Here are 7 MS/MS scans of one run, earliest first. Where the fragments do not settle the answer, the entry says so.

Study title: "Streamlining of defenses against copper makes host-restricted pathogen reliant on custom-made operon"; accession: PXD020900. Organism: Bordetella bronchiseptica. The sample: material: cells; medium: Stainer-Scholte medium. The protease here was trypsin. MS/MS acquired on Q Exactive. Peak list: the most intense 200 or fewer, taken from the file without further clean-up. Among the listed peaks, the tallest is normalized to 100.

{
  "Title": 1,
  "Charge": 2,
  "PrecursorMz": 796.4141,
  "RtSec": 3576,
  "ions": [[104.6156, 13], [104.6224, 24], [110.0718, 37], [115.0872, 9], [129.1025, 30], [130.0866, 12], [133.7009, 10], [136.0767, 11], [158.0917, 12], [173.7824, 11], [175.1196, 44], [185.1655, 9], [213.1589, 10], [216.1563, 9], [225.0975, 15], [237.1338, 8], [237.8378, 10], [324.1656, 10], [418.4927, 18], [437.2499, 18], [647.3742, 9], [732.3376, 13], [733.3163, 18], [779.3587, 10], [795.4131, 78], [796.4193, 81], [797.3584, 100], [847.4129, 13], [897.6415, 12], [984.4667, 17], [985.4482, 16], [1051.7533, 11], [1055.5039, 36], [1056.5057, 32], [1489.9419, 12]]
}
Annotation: 175.1196 (y1 +R), 847.4129 (y8), 984.4667 (y9 +H), 1055.5039 (y10 +A), 213.1589 (b2 +VL), 437.2499 (b4 +SH), 158.0917 (y1-NH3), 185.1655 (a2), 225.0975 (int(SH)), 237.1338 (int(HV)), 324.1656 (int(SHV)), 110.0718 (imm. H), 1056.5057 (y10 isotope)
Candidate peptides: {"VLSHVAHC(cam)GGEIGVR via the M+1 peak": "90%"}
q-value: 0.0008

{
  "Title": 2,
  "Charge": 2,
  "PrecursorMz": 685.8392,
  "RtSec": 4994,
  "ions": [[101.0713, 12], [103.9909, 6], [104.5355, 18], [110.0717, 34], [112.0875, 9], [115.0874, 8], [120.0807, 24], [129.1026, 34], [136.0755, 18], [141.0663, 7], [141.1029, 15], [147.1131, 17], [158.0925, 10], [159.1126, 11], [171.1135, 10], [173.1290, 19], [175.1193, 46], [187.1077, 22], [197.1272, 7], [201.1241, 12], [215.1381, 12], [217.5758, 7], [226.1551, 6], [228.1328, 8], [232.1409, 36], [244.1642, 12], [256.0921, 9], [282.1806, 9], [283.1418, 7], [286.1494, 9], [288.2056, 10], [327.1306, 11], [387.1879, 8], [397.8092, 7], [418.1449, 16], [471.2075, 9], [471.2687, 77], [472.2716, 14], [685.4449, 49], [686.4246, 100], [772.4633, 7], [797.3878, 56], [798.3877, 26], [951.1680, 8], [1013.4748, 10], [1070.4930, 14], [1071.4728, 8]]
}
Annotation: 175.1193 (y1 +R), 471.2687 (y4 +PAQ), 797.3878 (y7 +PND), 1013.4748 (y9 +TD), 1070.4930 (y10 +G), 187.1077 (b2 +VS), 158.0925 (y1-NH3), 286.1494 (y2-NH3), 282.1806 (b3-H2O), 159.1126 (a2), 327.1306 (int(DPN)), 387.1879 (int(LGTD)), 101.0713 (imm. Q), 112.0875 (imm. R-NH3), 472.2716 (y4 isotope), 798.3877 (y7 isotope)
Candidate peptides: {"VSLGTDPNDPAQR via the M+1 peak": "99%"}
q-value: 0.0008

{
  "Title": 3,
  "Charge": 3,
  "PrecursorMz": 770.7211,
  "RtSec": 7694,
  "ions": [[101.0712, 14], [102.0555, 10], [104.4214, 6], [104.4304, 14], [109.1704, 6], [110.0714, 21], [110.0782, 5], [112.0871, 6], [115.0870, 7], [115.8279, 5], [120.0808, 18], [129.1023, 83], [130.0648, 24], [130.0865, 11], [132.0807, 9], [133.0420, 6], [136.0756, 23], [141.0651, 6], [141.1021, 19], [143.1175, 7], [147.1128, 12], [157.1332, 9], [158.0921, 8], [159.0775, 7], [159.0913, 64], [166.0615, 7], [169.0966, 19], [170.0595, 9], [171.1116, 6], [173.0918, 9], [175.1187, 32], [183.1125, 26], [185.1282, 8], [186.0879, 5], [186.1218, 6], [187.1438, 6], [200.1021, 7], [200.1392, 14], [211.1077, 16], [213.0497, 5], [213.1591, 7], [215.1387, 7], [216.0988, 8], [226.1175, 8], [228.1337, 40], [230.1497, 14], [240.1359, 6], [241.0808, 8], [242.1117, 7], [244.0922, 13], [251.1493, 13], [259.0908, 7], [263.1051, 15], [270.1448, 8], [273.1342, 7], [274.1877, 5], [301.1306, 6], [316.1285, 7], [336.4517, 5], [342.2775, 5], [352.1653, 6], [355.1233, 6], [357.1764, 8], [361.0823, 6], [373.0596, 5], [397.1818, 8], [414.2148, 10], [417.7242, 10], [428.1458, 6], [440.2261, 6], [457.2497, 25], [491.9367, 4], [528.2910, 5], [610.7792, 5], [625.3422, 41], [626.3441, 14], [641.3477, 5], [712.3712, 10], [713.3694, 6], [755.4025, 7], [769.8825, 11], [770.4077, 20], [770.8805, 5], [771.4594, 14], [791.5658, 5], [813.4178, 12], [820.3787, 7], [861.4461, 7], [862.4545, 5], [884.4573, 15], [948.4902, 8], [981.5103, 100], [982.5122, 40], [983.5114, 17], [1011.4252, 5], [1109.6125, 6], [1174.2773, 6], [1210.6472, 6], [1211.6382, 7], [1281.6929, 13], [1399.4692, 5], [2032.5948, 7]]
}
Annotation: 175.1187 (y1 +R), 457.2497 (y5), 528.2910 (y6 +A), 625.3422 (y7 +P), 712.3712 (y8 +S), 813.4178 (y9 +T), 884.4573 (y10 +A), 981.5103 (y11 +P), 1109.6125 (y12 +K), 1210.6472 (y13 +T), 1281.6929 (y14 +A), 641.3477 (y14++), 948.4902 (y19++), 228.1337 (b2 +LN), 414.2148 (b3 +W), 158.0921 (y1-NH3), 440.2261 (y5-NH3), 211.1077 (b2-NH3), 397.1818 (b3-NH3), 1011.4252 (b8-NH3), 200.1392 (a2), 186.0879 (int(AGG)), 226.1175 (int(PAG)), 240.1359 (int(APA)), 270.1448 (int(PAT)), 357.1764 (int(ENI)), 102.0555 (imm. E), 112.0871 (imm. R-NH3), 159.0913 (imm. W), 626.3441 (y7 isotope), 713.3694 (y8 isotope), 982.5122 (y11 isotope), 983.5114 (y11 2nd isotope)
Candidate peptides: {"LNWEEENIATKPATSPAPAGGR via the M+1 peak": "75%", "LNWEEEN(deam)IATKPATSPAPAGGR": "20%"}

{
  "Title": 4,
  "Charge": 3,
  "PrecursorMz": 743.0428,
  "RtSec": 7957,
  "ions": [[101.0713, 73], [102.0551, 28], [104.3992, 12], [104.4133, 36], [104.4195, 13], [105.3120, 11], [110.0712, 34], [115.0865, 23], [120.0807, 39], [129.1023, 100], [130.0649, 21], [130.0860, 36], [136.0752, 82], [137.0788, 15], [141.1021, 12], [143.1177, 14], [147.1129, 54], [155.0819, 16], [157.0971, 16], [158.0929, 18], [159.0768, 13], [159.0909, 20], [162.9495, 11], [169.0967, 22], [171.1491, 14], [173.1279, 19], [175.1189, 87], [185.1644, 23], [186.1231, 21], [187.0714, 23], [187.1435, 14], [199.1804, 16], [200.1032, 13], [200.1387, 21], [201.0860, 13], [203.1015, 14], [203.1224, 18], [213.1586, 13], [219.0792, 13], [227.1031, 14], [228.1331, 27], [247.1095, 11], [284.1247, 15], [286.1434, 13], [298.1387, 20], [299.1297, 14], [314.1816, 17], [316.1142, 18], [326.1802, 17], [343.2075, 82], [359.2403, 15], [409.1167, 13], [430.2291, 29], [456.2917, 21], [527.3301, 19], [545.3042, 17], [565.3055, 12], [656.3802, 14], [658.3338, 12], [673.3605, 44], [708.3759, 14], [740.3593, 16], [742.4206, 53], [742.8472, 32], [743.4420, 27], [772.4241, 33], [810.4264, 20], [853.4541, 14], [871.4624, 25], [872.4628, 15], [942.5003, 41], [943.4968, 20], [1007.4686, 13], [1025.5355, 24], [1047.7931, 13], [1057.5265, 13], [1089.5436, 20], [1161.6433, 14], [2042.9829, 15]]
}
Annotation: 175.1189 (y1 +R), 343.2075 (y3 +PA), 456.2917 (y4 +L), 527.3301 (y5 +A), 871.4624 (y8 +ESQ), 942.5003 (y9 +A), 1089.5436 (y10 +M(ox)), 186.1231 (b2 +GK), 314.1816 (b4 +GA), 740.3593 (b8), 158.0929 (y1-NH3), 326.1802 (y3-NH3), 853.4541 (y8-H2O), 1025.5355 (y10-CH4SO), 169.0967 (b2-NH3), 298.1387 (int(APE)), 101.0713 (imm. Q), 102.0551 (imm. E), 872.4628 (y8 isotope), 943.4968 (y9 isotope)
Candidate peptides: {"GKGAPEAEVQAVM(ox)AESQALPAR via the M+1 peak": "85%", "another sequence or form": "15%"}
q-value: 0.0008

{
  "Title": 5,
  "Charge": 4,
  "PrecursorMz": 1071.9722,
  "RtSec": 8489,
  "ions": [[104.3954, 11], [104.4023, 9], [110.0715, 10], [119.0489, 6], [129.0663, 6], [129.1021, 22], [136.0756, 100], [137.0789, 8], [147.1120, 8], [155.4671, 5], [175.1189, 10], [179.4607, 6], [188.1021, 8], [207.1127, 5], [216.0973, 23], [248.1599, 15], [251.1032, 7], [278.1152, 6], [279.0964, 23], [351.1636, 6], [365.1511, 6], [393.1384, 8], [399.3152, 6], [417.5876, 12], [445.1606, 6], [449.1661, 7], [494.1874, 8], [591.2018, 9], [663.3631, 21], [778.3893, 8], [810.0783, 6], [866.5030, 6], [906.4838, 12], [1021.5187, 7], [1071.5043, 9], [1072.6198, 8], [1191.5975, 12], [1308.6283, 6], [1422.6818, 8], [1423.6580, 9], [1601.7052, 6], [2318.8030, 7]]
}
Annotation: 147.1120 (y1 +K), 248.1599 (y2 +T), 663.3631 (y7), 778.3893 (y8 +D), 906.4838 (y9 +K), 1021.5187 (y10 +D), 1308.6283 (y12 +TW), 1422.6818 (y13 +N), 279.0964 (b2 +YD), 393.1384 (b3 +N), 494.1874 (b4 +T), 129.1021 (y1-H2O), 591.2018 (b6-NH3), 251.1032 (a2), 188.1021 (int(NT-CO)), 216.0973 (int(NT)), 110.0715 (imm. H), 136.0756 (imm. Y), 137.0789 (imm. Y isotope)
Candidate peptides: {"YDNTGGYYTGGQETHVNFSGNSNANNVNTWDKDGTGTVTK via the M+1 peak": "15%", "YDNTGGYYTGGQETHVNFSGNSNANNVN(deam)TWDKDGTGTVTK": "15%", "YDNTGGYYTGGQETHVN(deam)FSGNSNANNVNTWDKDGTGTVTK": "10%", "YDNTGGYYTGGQETHVNFSGNSNAN(deam)NVNTWDKDGTGTVTK": "10%", "another sequence or form": "50%"}

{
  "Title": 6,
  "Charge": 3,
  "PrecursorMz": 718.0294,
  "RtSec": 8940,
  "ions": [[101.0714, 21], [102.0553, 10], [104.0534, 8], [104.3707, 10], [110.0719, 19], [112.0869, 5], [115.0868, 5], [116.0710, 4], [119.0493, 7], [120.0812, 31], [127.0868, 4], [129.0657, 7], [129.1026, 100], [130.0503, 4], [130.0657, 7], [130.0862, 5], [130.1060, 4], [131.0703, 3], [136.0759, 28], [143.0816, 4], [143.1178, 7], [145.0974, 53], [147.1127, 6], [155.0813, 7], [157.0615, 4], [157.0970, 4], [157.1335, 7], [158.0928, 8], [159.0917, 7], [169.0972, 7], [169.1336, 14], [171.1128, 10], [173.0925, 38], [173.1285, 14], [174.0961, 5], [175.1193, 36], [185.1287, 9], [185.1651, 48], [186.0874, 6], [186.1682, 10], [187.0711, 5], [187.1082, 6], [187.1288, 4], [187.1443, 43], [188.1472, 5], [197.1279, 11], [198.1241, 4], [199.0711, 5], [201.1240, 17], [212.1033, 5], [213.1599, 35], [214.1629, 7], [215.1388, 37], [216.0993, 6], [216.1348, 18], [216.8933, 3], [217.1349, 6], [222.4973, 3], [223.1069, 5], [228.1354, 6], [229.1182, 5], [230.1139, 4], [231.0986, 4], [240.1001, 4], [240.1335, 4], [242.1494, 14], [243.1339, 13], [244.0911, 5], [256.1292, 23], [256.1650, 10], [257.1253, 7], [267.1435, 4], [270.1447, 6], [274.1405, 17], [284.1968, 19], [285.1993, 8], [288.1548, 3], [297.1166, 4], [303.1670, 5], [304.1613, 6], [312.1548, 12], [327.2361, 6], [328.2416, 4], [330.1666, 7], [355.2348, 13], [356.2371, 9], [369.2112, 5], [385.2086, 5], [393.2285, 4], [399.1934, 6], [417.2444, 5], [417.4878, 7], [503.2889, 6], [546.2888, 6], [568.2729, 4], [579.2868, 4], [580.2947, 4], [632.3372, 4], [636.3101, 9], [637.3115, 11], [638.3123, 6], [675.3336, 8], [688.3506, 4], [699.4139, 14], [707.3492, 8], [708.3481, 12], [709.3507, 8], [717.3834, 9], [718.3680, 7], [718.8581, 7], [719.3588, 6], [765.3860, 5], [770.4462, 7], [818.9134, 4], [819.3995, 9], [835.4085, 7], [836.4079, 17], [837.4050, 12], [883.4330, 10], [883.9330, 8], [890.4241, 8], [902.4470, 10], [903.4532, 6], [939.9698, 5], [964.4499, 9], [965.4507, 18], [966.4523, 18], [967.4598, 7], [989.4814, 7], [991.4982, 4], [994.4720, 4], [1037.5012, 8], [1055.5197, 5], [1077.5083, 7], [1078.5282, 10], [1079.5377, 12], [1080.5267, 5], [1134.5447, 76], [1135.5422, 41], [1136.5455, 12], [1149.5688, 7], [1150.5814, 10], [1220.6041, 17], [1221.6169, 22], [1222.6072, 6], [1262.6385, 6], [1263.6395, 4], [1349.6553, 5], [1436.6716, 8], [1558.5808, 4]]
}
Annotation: 175.1193 (y1 +R), 304.1613 (y2 +E), 417.2444 (y3 +L), 546.2888 (y4 +E), 675.3336 (y5 +E), 890.4241 (y7 +SQ), 1037.5012 (y8 +F), 1134.5447 (y9 +P), 1262.6385 (y10 +K), 1349.6553 (y11 +S), 818.9134 (y14++ +SLS), 883.4330 (y15++ +E), 939.9698 (y16++ +L), 173.0925 (b2 +TA), 274.1405 (b3 +T), 989.4814 (b18++), 158.0928 (y1-NH3), 155.0813 (b2-H2O), 256.1292 (b3-H2O), 369.2112 (b4-H2O), 145.0974 (a2), 270.1447 (int(SLS-H2O)), 288.1548 (int(SLS)), 303.1670 (int(SSK)), 312.1548 (int(LES-H2O)), 330.1666 (int(LES)), 101.0714 (imm. Q), 102.0553 (imm. E), 112.0869 (imm. R-NH3), 120.0812 (imm. F), 174.0961 (b2 isotope), 883.9330 (y15++ isotope), 1135.5422 (y9 isotope), 1136.5455 (y9 2nd isotope), 1263.6395 (y10 isotope)
Candidate peptides: {"TATLESLSSKPFSQEELER": "99%"}
Precursor mass error: -1.5 ppm
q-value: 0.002

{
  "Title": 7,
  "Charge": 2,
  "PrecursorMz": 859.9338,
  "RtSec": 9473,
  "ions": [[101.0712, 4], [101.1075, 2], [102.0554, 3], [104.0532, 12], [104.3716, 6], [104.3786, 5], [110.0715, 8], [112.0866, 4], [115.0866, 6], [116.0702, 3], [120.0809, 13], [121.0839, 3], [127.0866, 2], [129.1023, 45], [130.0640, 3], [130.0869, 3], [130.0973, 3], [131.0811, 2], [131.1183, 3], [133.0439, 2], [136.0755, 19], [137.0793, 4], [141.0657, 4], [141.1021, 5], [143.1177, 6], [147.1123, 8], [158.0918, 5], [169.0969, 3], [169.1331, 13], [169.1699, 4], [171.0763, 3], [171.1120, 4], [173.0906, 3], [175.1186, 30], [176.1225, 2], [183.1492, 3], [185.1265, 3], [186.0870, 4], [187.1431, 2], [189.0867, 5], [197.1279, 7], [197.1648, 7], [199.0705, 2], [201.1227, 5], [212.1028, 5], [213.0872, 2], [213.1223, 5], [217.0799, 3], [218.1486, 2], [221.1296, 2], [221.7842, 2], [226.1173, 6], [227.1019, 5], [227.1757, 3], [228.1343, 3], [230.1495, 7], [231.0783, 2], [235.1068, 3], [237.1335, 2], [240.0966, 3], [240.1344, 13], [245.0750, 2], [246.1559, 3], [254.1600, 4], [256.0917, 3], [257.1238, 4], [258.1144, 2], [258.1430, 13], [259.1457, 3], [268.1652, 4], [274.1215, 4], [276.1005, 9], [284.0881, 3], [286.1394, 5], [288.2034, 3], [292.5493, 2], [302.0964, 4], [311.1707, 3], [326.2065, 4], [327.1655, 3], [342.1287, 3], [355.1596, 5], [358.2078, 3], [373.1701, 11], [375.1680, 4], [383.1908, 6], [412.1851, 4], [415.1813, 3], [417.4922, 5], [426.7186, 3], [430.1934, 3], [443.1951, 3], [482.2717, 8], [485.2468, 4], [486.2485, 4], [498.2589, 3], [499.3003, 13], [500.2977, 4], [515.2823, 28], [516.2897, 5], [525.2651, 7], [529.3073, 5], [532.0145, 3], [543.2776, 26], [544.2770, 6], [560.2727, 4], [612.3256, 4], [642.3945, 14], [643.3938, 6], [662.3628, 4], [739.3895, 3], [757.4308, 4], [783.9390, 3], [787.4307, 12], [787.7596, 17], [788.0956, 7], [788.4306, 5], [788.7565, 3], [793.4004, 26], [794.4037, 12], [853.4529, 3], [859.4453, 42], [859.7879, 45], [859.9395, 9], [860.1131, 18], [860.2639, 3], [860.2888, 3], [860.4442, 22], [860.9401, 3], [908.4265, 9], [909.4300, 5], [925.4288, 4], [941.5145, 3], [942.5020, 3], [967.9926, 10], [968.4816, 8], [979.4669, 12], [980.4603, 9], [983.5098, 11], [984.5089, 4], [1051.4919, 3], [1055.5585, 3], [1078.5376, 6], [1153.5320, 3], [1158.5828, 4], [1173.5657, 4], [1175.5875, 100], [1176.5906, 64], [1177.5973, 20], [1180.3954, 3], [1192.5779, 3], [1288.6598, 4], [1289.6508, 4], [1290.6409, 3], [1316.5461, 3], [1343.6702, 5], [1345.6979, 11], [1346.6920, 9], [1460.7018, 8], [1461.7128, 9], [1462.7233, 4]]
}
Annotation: 175.1186 (y1 +R), 288.2034 (y2 +L), 499.3003 (y4 +PN), 662.3628 (y5 +Y), 793.4004 (y6 +M), 908.4265 (y7 +D), 979.4669 (y8 +A), 1078.5376 (y9 +V), 1175.5875 (y10 +P), 1288.6598 (y11 +L), 1345.6979 (y12 +G), 1460.7018 (y13 +D), 258.1430 (b2 +KE), 373.1701 (b3 +D), 430.1934 (b4 +G), 543.2776 (b5 +L), 739.3895 (b7 +PV), 158.0918 (y1-NH3), 482.2717 (y4-NH3), 240.1344 (b2-H2O), 355.1596 (b3-H2O), 412.1851 (b4-H2O), 525.2651 (b5-H2O), 101.1075 (a1), 230.1495 (a2), 515.2823 (a5), 143.1177 (int(GL-CO)), 169.1331 (int(PV-CO)), 171.1120 (int(GL)), 197.1279 (int(PV)), 212.1028 (int(PN)), 217.0799 (int(ED-CO)), 228.1343 (int(NL)), 245.0750 (int(ED)), 268.1652 (int(GLP)), 284.0881 (int(EDG-H2O)), 286.1394 (int(DGL)), 302.0964 (int(EDG)), 375.1680 (int(YPN)), 383.1908 (int(DGLP)), 415.1813 (int(EDGL)), 102.0554 (imm. E), 104.0532 (imm. M), 112.0866 (imm. R-NH3), 136.0755 (imm. Y), 137.0793 (imm. Y isotope), 176.1225 (y1 isotope), 259.1457 (b2 isotope), 516.2897 (a5 isotope), 544.2770 (b5 isotope), 794.4037 (y6 isotope), 909.4300 (y7 isotope), 1176.5906 (y10 isotope), 1177.5973 (y10 2nd isotope), 1346.6920 (y12 isotope), 1461.7128 (y13 isotope), 1462.7233 (y13 2nd isotope)
Candidate peptides: {"KEDGLPVADMYPNLR via the M+1 peak": "99%"}
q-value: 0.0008